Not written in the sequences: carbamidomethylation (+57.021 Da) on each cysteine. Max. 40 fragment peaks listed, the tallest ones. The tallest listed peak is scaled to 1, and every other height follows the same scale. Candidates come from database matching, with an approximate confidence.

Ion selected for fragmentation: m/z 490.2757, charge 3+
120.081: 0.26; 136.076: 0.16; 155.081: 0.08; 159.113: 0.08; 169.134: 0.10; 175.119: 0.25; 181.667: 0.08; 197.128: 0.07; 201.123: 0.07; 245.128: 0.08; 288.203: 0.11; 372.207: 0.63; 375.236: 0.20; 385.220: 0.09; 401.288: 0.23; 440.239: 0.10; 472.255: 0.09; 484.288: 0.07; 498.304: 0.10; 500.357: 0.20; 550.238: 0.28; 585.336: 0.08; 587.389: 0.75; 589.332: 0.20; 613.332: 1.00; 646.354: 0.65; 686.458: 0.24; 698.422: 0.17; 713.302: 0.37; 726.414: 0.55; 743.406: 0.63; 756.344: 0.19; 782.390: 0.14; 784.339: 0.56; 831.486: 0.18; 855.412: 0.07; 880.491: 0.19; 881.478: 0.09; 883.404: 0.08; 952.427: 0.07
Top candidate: DLRVEIPGVDTVR - 99%
Mods: none
Molecular formula: C63H109N19O21
Mass error: +0.5 ppm
Bonds covered: 8 of 12
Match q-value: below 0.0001
From protein: Bacterioferritin BfrB (bfrB, P9WNE5)
Organism: Mycobacterium tuberculosis
Residues the ladder does not order: D1-R3, V9-D10, T11-V12
Fragment assignments: 613.33 (b5+); 646.35 (y6+); 372.21 (y7++); 743.41 (y7+); 726.41 (b6+); 175.12 (y1+); 589.33 (y5+); 375.24 (y3+); 880.49 (b8+); 698.42 (a6+); 498.30 (int LRVE); 385.22 (b3+); 472.26 (y4-H2O+); 585.34 (a5+); 155.08 (int PG); 201.12 (a2+); 484.29 (b4+)

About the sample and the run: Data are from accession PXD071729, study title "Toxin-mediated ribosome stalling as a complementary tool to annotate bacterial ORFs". Species of origin: Mycobacterium tuberculosis H37Rv. Digestion enzyme: trypsin. Instrument = Orbitrap Eclipse.